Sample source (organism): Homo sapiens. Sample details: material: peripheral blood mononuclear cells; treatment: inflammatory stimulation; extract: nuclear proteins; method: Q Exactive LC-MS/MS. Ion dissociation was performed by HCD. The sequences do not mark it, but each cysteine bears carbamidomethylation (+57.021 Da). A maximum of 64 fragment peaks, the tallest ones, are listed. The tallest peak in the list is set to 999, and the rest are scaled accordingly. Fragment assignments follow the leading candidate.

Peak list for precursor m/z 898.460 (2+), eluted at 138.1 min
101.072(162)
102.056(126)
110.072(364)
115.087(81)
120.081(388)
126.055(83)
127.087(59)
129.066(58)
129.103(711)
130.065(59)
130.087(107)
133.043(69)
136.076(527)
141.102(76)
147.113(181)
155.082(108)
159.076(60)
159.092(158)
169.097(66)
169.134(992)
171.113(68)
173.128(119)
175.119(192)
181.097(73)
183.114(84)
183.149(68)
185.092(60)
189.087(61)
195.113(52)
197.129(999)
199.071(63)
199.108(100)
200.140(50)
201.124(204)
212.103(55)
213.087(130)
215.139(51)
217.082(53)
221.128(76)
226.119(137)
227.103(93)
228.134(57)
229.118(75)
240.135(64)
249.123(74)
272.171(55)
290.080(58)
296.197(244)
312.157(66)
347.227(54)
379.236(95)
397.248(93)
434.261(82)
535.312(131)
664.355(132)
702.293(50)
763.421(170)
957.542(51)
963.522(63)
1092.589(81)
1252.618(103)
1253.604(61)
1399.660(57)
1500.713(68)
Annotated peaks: 147.113 -> y1+, 347.227 -> y3+, 434.261 -> y4+, 535.312 -> y5+, 664.355 -> y6+, 763.421 -> y7+, 963.522 -> y9+, 1092.589 -> y10+, 1252.618 -> y11+, 1399.660 -> y12+, 1500.713 -> y13+, 197.129 -> b2+, 296.197 -> b3+, 397.248 -> b4+, 129.103 -> y1-H2O+, 130.087 -> y1-NH3+, 379.236 -> b4-H2O+, 169.134 -> a2+, 173.128 -> internal VT-CO, 183.114 -> internal VT-H2O, 189.087 -> internal TS, 201.124 -> internal VT, 221.128 -> internal TF-CO, 229.118 -> internal VE, 249.123 -> internal TF, 290.080 -> internal CE, 102.056 -> imm E, 120.081 -> imm F, 133.043 -> imm C(cam)
First choice: PVVTFCETVVETSSLK (0.99)
Share of listed intensity explained: 62%
Cleavages seen: 12 of 15
Species: Homo sapiens
Residues whose order the peaks leave open: P1-V2, T8-V9, S14-L15